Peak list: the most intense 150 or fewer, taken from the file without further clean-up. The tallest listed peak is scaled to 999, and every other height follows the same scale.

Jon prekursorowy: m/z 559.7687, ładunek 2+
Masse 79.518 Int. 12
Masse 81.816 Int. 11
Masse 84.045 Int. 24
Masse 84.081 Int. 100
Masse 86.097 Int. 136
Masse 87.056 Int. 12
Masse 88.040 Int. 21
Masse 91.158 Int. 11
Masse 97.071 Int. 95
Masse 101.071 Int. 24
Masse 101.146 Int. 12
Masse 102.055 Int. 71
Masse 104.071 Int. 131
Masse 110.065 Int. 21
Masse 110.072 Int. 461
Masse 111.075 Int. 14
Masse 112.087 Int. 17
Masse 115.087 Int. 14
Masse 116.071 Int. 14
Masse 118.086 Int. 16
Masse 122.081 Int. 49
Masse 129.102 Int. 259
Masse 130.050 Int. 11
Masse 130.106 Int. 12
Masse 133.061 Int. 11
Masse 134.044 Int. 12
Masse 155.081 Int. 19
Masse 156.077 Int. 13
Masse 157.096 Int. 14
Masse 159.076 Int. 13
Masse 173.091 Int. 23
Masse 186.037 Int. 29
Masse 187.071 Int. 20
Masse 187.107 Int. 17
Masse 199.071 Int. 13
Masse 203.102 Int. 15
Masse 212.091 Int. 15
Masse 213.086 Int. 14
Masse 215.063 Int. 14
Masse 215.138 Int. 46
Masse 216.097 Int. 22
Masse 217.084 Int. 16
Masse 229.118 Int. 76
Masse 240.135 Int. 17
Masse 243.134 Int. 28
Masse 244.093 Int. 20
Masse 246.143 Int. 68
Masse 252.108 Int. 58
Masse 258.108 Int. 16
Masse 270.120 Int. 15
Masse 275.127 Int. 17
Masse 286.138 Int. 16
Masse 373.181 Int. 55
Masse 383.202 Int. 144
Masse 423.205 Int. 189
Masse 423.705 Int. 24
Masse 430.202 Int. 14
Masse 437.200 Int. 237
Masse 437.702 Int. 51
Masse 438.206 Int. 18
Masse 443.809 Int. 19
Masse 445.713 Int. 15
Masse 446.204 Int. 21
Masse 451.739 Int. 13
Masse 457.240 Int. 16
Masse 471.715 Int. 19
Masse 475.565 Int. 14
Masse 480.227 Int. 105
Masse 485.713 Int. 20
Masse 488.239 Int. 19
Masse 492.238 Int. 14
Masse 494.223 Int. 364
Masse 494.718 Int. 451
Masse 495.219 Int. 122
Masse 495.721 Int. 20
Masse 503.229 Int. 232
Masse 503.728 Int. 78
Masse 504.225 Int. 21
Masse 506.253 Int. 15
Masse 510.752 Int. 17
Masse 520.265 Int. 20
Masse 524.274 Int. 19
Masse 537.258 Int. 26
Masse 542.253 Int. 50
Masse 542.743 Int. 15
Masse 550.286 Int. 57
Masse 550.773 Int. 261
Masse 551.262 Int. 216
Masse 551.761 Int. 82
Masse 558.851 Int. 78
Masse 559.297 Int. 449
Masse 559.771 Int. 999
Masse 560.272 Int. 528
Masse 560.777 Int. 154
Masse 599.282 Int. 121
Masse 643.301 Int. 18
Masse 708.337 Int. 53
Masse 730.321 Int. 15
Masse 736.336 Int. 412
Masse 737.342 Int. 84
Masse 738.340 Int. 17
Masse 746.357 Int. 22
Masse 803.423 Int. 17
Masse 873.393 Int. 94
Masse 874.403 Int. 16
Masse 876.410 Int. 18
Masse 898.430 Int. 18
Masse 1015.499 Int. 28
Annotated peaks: 246.143 y2, 383.202 y3, 520.265 y4, 746.357 y6, 451.739 y7++, 217.084 b2, 373.181 b3, 599.282 b5, 736.336 b6, 873.393 b7, 437.200 b7++, 494.223 b8++, 229.118 y2-NH3, 503.229 y4-NH3, 199.071 b2-H2O, 485.713 b8-NH3++, 708.337 a6, 550.773 prec-H2O++, 551.262 prec-NH3++, 559.771 prec++, 252.108 internal HN, 275.127 internal HH, 84.045 imm. E-H2O, 86.097 imm. L/I, 87.056 imm. N, 102.055 imm. E, 110.072 imm. H, 112.087 imm. R-NH3, 111.075 imm. H M+1, 437.702 b7++ M+1, 438.206 b7++ M+2, 551.761 prec-NH3++ M+1, 560.272 prec++ M+1, 560.777 prec++ M+2, 737.342 b6 M+1, 738.340 b6 M+2, 874.403 b7 M+1
Sequence: SERPEHHNL
Match confidence: 99%
Formula: C46H71N17O16 | Precursor mass error: -3.2 ppm | Explained intensity: 62% | Bonds covered: 6 of 8 | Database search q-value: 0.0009 | Protein match: Zinc finger SWIM domain-containing protein 8 (ZSWIM8, A7E2V4) | Organism: Homo sapiens | Neutral mass: 1117.523 Da

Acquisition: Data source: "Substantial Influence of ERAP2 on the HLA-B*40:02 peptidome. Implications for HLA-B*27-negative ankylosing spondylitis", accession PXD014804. The origin of the sample is Homo sapiens. Experimental condition: strain: HMy2.C1R transfected with HLA-B*40:02; material: B lymphoblastoid cells; extract: HLA class I-bound peptides (W6/32 immunoaffinity, acid elution). Peptides analyzed as is, no protease digest. Instrument: Q Exactive (fragmentation by HCD).